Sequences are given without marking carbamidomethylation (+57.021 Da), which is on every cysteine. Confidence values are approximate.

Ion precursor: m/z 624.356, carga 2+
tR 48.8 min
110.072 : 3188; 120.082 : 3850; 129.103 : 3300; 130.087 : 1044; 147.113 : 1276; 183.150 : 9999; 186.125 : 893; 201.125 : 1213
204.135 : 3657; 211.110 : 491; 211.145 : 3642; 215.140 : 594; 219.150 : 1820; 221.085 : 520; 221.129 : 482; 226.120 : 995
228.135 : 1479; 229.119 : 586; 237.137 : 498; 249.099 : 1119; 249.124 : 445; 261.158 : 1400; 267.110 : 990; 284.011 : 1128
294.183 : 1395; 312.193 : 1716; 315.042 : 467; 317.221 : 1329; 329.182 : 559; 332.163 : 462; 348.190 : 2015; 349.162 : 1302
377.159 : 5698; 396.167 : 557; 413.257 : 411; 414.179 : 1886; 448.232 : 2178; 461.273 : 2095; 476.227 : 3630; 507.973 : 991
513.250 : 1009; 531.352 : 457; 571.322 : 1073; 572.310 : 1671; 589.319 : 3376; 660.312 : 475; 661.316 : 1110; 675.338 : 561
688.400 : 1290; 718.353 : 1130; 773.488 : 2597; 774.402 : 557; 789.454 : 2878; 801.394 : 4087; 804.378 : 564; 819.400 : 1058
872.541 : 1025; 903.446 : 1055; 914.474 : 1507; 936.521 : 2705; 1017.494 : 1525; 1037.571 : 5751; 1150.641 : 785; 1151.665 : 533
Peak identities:
  147.113 y1+
  261.158 y2+
  348.190 y3+
  461.273 y4+
  688.400 y6+
  789.454 y7+
  936.521 y8+
  1037.571 y9+
  1150.641 y10+
  211.145 b2+
  312.193 b3+
  129.103 y1-H2O+
  130.087 y1-NH3+
  571.322 y5-H2O+
  572.310 y5-NH3+
  294.183 b3-H2O+
  183.150 a2+
  201.125 TV internal
  215.140 LT internal
  221.129 TF-CO internal
  228.135 VQ internal
  249.124 TF internal
  329.182 TVQ internal
  120.082 F immonium
Rank 1: PLTFTVQLSNK
Assignment confidence: 99%
Alternative assignments: n/a
Modifications: none
Calculated monoisotopic mass: 1246.6921 Da
Intensity explained: 48%
Cleavages seen: 9 of 10
Protein: DNA polymerase alpha catalytic subunit (POLA1, P09884)
Position in protein: 1319-1329
Organism: Homo sapiens
Order taken from the database: V6-Q7

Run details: The biological source of the sample is Homo sapiens. Fragmentation by HCD.